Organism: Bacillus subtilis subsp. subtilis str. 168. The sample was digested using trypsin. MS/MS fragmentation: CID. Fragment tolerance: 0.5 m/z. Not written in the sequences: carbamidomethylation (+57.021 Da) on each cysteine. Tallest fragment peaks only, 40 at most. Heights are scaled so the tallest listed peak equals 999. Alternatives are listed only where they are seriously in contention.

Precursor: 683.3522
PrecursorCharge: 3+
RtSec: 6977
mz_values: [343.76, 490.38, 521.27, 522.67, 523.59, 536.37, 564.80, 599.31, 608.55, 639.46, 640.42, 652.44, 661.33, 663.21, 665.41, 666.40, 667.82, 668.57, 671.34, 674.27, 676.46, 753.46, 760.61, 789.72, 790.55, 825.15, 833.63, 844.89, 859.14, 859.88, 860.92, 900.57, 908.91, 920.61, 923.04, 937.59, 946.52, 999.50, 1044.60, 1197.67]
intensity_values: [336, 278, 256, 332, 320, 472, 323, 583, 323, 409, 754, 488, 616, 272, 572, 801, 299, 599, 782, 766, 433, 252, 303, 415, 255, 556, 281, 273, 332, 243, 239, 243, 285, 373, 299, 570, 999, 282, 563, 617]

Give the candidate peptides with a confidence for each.
(+43.01)-IPDRVEFVESFPQTGVGK
Match probability: 85%
Lower-ranked matches: something else (15%)

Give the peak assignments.
343.76 -> y7^2, 833.63 -> y8, 920.61 -> y9, 946.52 -> y17^2, 753.46 -> b6, 900.57 -> b7, 999.50 -> b8, 564.80 -> b9^2, 608.55 -> b10^2, 844.89 -> b14^2, 923.04 -> b16^2, 599.31 -> y16^3 or b10-H2O^2

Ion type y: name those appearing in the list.
y7, y8, y9 and y17.